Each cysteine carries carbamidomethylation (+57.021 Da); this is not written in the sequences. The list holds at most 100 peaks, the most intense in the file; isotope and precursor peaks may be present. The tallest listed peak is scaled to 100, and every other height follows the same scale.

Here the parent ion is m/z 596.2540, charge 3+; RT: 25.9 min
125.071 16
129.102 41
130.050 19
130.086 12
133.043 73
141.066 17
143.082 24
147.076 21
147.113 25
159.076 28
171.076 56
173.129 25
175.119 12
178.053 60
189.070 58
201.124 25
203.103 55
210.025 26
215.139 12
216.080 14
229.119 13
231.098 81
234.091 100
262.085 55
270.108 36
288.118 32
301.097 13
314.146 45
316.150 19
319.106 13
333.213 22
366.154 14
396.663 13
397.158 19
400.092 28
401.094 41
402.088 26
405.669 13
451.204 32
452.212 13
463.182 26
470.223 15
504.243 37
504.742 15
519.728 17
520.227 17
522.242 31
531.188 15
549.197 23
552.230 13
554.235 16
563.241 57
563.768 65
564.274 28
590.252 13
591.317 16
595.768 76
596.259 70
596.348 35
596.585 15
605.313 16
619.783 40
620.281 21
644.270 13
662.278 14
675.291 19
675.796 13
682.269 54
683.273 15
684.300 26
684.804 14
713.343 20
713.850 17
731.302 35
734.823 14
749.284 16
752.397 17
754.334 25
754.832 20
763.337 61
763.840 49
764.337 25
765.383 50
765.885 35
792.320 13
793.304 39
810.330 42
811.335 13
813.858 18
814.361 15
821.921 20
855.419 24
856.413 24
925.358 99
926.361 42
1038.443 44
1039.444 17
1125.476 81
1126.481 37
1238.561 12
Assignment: CTGTELSLDQCAHHGT
Reliability: near certain, 99%
Elemental formula: C70H111N23O28S2 | Calculated mass: 1785.7410 Da | Precursor mass error: -0.5 ppm | Taxon: Homo sapiens | Measured neutral mass: 1785.740 Da
Fragment assignments: a1 = 133.043 | y2-H2O = 159.076 | internal LS-CO = 173.129 | internal LS = 201.124 | internal TE-CO = 203.103 | internal LD = 229.119 | internal TE = 231.098 | a2 = 234.091 | b2 = 262.085 | internal GTE-H2O = 270.108 | internal GTE = 288.118 | b3-H2O = 301.097 | y3 = 314.146 | internal SLD = 316.150 | b3 = 319.106 | y7-H2O++ = 396.663 | y7-NH3++ = 397.158 | y7++ = 405.669 | y4 = 451.204 | y4 13C = 452.212 | y8++ = 463.182 | y9++ = 519.728 | y9++ 13C = 520.227 | y5 = 522.242 | b5-H2O = 531.188 | b5 = 549.197 | y10-H2O++ = 554.235 | y10++ = 563.241 | p-H2O+++ = 590.252 | y11++ = 619.783 | y11++ 13C = 620.281 | b6-H2O = 644.270 | b6 = 662.278 | y12-H2O++ = 675.291 | y12-H2O++ 13C = 675.796 | y6 = 682.269 | y6 13C = 683.273 | y12++ = 684.300 | y12++ 13C = 684.804 | b7-H2O = 731.302 | y13++ = 734.823 | y14-H2O++ = 754.334 | y14-H2O++ 13C = 754.832 | y14++ = 763.337 | y14++ 13C = 763.840 | y14++ 13C2 = 764.337 | y7-H2O = 792.320 | y7-NH3 = 793.304 | y7 = 810.330 | y7 13C = 811.335 | y15++ = 813.858 | y15++ 13C = 814.361 | y8 = 925.358 | y8 13C = 926.361 | y9 = 1038.443 | y9 13C = 1039.444 | y10 = 1125.476 | y10 13C = 1126.481 | y11 = 1238.561

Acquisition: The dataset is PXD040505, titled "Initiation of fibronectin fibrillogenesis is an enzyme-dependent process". Biological source: Homo sapiens. Protease used: trypsin. The method of fragmentation was HCD.